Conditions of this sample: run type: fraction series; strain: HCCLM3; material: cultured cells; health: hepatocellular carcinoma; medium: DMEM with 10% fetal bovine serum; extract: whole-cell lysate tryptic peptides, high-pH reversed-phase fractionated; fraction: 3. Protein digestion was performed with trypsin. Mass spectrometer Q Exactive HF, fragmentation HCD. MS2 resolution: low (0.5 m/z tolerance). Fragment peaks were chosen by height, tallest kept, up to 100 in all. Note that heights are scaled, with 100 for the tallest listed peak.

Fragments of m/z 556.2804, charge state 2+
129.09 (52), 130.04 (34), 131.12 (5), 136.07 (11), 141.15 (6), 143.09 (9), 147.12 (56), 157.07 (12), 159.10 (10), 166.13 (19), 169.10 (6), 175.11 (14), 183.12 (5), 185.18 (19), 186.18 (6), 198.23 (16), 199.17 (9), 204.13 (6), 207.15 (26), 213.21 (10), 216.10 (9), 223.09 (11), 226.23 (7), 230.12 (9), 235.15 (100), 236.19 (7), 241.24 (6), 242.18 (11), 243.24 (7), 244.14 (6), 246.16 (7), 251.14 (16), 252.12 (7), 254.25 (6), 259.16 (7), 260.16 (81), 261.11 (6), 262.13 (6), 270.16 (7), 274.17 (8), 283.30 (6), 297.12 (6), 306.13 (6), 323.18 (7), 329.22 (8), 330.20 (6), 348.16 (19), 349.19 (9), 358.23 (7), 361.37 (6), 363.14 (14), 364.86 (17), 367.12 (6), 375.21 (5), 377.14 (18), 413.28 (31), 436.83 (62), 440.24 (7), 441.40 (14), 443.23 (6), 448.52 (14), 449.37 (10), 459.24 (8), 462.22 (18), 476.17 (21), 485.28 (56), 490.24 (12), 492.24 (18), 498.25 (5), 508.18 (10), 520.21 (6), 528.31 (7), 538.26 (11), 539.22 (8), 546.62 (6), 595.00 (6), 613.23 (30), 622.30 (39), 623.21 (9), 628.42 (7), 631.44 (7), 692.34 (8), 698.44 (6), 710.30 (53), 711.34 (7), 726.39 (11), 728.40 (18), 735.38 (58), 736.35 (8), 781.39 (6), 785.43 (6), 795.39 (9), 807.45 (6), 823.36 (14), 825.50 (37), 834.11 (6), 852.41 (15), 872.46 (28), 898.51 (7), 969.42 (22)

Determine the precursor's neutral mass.
1110.546 Da [(m/z − 1.00728) × 2].

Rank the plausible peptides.
AAPHIC(cam)SDLK (99%)

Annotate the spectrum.
y1-H2O = 129.09, b2 = 143.09, y1 = 147.12, y2-H2O = 242.18, y2 = 260.16, y3-NH3 = 358.23, y3 = 375.21, b4 = 377.14, y7++ = 436.83, y4 = 462.22, y8++ = 485.28, b5 = 490.24, y5 = 622.30, y5 isotope = 623.21, y6 = 735.38, y6 isotope = 736.35, b8 = 852.41, y7 = 872.46, y8 = 969.42

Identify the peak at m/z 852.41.
mz=852.41; ion=b8; description=the first 8 residues (AAPHICSD), charge 1+

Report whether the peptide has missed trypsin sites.
The peptide contains none.